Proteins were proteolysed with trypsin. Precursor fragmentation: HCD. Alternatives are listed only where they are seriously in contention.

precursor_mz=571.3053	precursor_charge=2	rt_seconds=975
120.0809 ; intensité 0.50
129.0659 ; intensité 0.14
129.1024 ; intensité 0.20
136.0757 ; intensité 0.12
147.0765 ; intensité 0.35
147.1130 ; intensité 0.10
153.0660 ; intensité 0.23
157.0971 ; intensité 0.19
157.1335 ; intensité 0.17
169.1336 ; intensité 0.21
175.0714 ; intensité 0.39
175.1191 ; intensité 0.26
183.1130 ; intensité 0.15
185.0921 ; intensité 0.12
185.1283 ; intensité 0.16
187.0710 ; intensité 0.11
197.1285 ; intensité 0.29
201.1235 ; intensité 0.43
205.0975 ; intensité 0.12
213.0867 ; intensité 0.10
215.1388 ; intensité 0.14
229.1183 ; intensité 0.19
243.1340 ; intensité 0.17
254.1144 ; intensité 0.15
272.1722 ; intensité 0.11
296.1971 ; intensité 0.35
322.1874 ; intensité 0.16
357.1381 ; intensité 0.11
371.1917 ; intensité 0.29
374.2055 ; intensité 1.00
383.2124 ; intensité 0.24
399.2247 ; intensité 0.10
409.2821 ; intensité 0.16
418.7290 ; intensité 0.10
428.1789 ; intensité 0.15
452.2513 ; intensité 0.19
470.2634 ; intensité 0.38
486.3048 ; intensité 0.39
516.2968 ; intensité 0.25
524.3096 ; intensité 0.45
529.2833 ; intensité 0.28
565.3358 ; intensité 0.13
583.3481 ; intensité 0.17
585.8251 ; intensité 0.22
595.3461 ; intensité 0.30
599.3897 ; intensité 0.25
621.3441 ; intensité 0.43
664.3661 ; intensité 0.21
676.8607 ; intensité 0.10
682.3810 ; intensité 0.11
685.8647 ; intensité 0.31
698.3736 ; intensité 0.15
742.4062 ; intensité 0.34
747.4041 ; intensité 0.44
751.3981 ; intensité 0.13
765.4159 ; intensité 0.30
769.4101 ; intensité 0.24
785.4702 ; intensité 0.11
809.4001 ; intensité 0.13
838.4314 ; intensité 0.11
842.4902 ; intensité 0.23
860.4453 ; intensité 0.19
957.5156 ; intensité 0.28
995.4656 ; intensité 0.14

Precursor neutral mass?
1140.596 Da, i.e. (m/z − 1.00728) × 2.

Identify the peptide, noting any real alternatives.
SPDGWLPLTR, 0.99

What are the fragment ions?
{"486.3048": "y4", "957.5156": "y8", "175.1191": "y1", "599.3897": "y5", "842.4902": "y7", "157.0971": "a2", "185.0921": "b2", "785.4702": "y6", "357.1381": "b4"}

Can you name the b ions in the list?
b2 and b4.

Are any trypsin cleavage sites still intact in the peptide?
Zero missed sites.

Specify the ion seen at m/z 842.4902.
The peak at m/z 842.4902 comes from y7, that is, the last 7 residues (GWLPLTR), charge 1+.